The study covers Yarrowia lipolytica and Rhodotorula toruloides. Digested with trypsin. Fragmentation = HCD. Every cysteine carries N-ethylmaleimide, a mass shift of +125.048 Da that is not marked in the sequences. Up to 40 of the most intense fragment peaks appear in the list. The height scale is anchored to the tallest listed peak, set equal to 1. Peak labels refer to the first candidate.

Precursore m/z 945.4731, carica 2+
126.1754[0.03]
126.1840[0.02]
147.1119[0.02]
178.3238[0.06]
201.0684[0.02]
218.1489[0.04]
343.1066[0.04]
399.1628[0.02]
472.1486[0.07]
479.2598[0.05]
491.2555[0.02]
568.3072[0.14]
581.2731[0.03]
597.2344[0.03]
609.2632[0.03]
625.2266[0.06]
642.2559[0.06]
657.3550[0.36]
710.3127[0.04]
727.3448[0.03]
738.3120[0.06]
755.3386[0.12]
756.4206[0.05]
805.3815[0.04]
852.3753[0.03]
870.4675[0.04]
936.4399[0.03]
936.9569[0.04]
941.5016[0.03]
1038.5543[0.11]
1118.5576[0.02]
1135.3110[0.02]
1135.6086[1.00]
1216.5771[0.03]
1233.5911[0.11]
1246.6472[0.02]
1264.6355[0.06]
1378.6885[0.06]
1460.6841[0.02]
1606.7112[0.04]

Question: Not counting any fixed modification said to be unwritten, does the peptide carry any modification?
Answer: No modifications to list.

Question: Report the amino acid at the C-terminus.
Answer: The residue is lysine (K).

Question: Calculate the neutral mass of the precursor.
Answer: Applying (m/z − 1.00728) × 2 yields 1888.932 Da.

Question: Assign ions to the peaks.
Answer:
* 147.1119 = y1
* 218.1489 = y2
* 343.1066 = int. CN
* 472.1486 = int. CNE
* 479.2598 = int. PPANV
* 568.3072 = y12 2+
* 609.2632 = b5-NH3
* 657.3550 = y7
* 727.3448 = a6
* 738.3120 = b6-NH3
* 755.3386 = b6
* 756.4206 = y8
* 870.4675 = y9
* 936.9569 = precursor-NH3 2+
* 941.5016 = y10
* 1038.5543 = y11
* 1135.6086 = y12
* 1216.5771 = b11-NH3
* 1233.5911 = b11
* 1246.6472 = y13-H2O
* 1264.6355 = y13
* 1378.6885 = y14

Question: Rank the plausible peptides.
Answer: LGICNEPPANVPGGDLAK
Assignment confidence: near certain

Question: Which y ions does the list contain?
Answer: y1, y2, y7, y8, y9, y10, y11, y12, y13 and y14.

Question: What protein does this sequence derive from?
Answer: Tubulin alpha chain (FGENESH: predicted gene_11.138, A0A0K3CRK8, Rhodotorula toruloides), residues 354 to 371; the same sequence is also encoded elsewhere (other genes: 2).